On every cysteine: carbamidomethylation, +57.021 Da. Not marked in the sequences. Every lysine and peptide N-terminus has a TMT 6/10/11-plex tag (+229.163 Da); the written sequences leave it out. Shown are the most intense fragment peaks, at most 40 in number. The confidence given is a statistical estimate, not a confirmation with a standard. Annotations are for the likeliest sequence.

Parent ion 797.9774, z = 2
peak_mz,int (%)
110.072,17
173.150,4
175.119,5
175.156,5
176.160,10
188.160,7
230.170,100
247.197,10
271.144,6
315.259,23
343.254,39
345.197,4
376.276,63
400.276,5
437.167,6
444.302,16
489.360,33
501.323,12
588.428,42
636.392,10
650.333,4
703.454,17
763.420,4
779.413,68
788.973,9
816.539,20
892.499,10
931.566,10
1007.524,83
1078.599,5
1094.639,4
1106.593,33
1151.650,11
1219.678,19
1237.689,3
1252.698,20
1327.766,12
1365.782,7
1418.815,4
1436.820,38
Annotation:
376.276	y1 +K
489.360	y2 +I
588.428	y3 +V
703.454	y4 +D
816.539	y5 +I
931.566	y6 +D
1094.639	y7 +Y
1151.650	y8 +G
1252.698	y9 +T
343.254	b1 +L
444.302	b2 +T
501.323	b3 +G
779.413	b5 +YD
892.499	b6 +I
1007.524	b7 +D
1106.593	b8 +V
1219.678	b9 +I
315.259	a1
1078.599	a8
788.973	precursor-H2O++
437.167	internal TGYD
230.170	cleaved tag
Likeliest peptide: LTGYDIDVIK (prob. 0.99)
Calculated monoisotopic mass: 1593.9384 Da; Precursor mass error: +1.2 ppm; Intensity explained: 81%; Bond coverage: 9 of 9; Residues whose order the peaks leave open: none

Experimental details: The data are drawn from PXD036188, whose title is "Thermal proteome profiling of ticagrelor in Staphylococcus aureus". This sample is of Staphylococcus aureus origin. Sample details: tmt mix: ticagrelor doses and temperatures (2D thermal proteome profiling). Digest: trypsin. The instrument was Q Exactive.